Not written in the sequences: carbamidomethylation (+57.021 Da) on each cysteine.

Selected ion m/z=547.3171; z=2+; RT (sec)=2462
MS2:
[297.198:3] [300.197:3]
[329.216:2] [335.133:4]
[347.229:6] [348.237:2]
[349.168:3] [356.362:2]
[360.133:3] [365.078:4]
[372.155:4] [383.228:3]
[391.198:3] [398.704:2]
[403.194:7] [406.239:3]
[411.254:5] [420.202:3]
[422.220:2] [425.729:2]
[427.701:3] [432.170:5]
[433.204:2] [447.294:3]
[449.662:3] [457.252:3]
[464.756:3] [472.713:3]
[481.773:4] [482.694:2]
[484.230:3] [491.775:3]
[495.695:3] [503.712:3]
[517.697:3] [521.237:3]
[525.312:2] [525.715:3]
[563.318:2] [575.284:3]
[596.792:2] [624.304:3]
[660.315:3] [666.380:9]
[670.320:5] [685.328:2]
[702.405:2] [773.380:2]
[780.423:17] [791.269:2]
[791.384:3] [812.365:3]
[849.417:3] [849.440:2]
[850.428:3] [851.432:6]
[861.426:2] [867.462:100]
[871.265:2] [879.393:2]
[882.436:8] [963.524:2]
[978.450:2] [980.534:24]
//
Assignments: 329.22: y3-H2O, 335.13: internal NYG, 347.23: y3, 481.77: y9-H2O++, 666.38: y6, 780.42: y7, 849.44: y8-H2O, 850.43: y8-NH3, 867.46: y8, 963.52: y9-NH3, 980.53: y9
Sequence: ILSNYGVTVK - 0.99
Modifications: none
Molecular formula: C50H84N12O15
Monoisotopic mass: 1092.6179 Da
Intensity explained: 51%
Bond coverage: 5 of 9
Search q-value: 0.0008
Species: Flavobacterium johnsoniae
Observed mass: 1092.620 Da
Order not fixed by the main ion series: Y5-V7, T8-K10

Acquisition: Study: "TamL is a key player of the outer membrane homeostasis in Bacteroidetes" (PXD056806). The sample under study is from Flavobacterium johnsoniae. Recorded for this sample: medium: CYE medium. Digestion protease: trypsin. Instrument: timsTOF Pro.